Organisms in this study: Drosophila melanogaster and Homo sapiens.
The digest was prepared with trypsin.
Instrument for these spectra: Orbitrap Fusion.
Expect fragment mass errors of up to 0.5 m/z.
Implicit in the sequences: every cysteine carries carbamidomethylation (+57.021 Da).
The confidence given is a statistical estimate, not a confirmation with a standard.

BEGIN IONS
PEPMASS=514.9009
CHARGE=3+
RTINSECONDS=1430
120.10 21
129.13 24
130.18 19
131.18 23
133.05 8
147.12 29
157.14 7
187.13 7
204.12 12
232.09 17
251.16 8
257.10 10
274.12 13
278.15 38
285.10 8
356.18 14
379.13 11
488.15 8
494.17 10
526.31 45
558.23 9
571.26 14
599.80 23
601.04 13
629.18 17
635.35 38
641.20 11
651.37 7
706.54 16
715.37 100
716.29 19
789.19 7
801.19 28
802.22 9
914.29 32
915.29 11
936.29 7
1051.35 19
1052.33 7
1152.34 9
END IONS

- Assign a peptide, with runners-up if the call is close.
  ICAFHLCFSEMK
Chance of being right: 99%

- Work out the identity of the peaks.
  147.12 is y1, 278.15 is y2, 204.12 is y3++, 494.17 is y4, 641.20 is y5, 801.19 is y6, 914.29 is y7, 1051.35 is y8, 526.31 is y8++, 599.80 is y9++, 635.35 is y10++, 715.37 is y11++, 274.12 is b2, 629.18 is b5, 120.10 is imm(F), 802.22 is y6 isotope, 915.29 is y7 isotope, 1052.33 is y8 isotope